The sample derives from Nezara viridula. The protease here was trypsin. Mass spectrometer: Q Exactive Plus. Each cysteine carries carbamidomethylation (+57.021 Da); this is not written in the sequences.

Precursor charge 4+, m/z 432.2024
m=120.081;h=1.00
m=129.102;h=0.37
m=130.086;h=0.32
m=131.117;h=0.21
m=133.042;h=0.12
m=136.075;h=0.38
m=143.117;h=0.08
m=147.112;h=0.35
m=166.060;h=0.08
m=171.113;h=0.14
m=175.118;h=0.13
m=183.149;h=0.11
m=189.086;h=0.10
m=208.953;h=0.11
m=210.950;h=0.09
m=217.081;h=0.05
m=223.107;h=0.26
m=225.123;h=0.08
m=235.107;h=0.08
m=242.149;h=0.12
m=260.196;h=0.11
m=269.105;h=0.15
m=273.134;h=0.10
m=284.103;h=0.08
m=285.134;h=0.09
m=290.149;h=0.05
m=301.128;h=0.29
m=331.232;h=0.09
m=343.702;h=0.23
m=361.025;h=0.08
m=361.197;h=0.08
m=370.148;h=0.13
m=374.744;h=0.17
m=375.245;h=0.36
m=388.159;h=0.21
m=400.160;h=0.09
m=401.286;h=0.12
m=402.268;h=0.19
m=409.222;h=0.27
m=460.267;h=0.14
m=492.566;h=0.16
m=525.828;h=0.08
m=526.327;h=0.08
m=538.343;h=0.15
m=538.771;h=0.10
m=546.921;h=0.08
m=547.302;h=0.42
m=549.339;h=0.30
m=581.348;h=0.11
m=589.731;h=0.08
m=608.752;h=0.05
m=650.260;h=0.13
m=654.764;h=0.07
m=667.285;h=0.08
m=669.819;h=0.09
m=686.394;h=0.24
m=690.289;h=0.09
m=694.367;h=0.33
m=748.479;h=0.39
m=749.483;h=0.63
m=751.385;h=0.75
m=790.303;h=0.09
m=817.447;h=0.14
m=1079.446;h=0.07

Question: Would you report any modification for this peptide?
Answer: No.

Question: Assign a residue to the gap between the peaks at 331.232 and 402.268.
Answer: Observed difference: 71.036. Matching residue: alanine (A). Residue mass: 71.037.

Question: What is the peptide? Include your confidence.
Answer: SYHFDCVMHFAALK, probability 99%

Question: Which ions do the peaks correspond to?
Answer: 147.112 y1 | 260.196 y2 | 331.232 y3 | 402.268 y4 | 549.339 y5 | 686.394 y6 | 343.702 y6^2 | 817.447 y7 | 409.222 y7^2 | 538.771 y9^2 | 669.819 y11^2 | 492.566 y12^3 | 546.921 y13^3 | 388.159 b3 | 650.260 b5 | 129.102 y1-18 | 130.086 y1-17 | 370.148 b3-18 | 223.107 a2 | 290.149 int FAA | 400.160 int HFD | 120.081 imm F | 133.042 imm C(cam) | 136.075 imm Y

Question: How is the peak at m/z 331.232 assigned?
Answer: m/z 331.232: y3, the last 3 residues (ALK), charge 1+.

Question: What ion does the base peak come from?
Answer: At m/z 120.081: imm F, corresponding to the immonium ion of phenylalanine.